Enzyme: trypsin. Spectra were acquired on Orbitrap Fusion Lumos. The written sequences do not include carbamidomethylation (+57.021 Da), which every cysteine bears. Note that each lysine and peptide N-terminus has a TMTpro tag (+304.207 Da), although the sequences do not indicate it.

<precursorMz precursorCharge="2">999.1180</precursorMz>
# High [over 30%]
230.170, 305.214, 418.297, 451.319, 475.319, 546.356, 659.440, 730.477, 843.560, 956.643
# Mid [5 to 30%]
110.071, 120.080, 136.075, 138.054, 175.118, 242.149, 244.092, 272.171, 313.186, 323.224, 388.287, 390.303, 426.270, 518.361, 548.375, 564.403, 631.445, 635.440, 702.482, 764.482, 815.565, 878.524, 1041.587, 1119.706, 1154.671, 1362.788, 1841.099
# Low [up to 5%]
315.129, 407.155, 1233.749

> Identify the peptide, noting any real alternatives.
LGALALIYNEALK - 99%

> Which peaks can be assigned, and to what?
136.08 imm Y
242.15 int. GAL
244.09 int. NE
305.21 cleaved tag
313.19 int. GALA
315.13 int. NEA
390.30 a1
407.16 int. YNE
418.30 b1
451.32 y1
475.32 b2
518.36 a3
546.36 b3
564.40 y2
631.45 a4
635.44 y3
659.44 b4
702.48 a5
730.48 b5
764.48 y4
815.57 a6
843.56 b6
878.52 y5
956.64 b7
1041.59 y6
1119.71 b8
1154.67 y7
1233.75 b9
1362.79 b10